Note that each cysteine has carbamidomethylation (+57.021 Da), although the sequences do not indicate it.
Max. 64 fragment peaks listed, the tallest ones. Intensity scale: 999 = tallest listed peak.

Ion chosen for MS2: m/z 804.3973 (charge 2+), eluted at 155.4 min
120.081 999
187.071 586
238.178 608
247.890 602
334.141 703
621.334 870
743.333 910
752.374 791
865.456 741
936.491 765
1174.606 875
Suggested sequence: [-17.0265]-QVFGEQALMRPTTF
Match probability: 0.90
Modified residues: cyclisation to pyroglutamate on the N-terminus
Formula: C73H110N18O21S
Calculated mass: 1606.7814 Da
Error: -0.8 ppm
Backbone bonds with an ion: 4 of 13
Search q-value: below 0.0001
From protein: Regulator of MON1-CCZ1 complex (Rmc1, Q8VC42)
Organism: Mus musculus
Measured neutral mass: 1606.780 Da
Labelled peaks: 120.081 = immonium F; 743.333 = b7; 621.334 = y5; 752.374 = y6; 936.491 = y8; 865.456 = y7; 334.141 = int. FGE; 187.071 = int. GE

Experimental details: Species of origin: Mus musculus. Sample conditions: material: whole brain lysate immunoprecipitate; treatment: control IgG IP; extract: gel plug in-gel tryptic digest. Digestion was done with trypsin. Acquisition instrument: Q Exactive Plus.